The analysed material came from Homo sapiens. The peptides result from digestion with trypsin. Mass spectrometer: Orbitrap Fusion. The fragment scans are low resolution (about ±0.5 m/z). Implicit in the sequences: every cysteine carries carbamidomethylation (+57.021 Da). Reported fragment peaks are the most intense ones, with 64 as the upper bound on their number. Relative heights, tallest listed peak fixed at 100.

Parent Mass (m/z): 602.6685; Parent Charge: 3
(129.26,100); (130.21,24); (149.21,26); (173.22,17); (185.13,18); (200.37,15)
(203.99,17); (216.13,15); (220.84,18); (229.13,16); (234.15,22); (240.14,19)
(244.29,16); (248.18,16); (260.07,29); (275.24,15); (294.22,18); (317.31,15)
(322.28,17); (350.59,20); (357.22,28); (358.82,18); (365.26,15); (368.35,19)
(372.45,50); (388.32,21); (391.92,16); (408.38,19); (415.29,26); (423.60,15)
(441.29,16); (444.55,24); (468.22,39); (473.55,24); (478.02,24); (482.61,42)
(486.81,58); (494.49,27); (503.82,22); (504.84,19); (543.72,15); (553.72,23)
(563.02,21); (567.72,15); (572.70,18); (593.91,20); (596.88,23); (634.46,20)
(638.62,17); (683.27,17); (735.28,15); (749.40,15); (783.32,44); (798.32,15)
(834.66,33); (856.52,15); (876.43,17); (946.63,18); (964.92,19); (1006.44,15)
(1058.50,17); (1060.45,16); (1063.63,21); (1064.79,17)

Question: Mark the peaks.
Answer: 275.24 is y2 +KK | 634.46 is y6 | 735.28 is y7 +T | 368.35 is y7(2+) | 834.66 is y8 +V | 783.32 is y14(2+) | 357.22 is b3 +KLD | 494.49 is b4 +H | 486.81 is b8(2+) | 129.26 is y1-H2O | 482.61 is y9(2+) or b13(3+) | 596.88 is p-H2O(3+)

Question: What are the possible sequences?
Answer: KLDHLHVEVTASNSKK [0.99]

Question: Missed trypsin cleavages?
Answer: 2 found, after K1 and K15.

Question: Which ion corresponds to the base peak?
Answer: m/z 129.26 is y1-H2O: the last residue (K), charge 1+ after loss of water.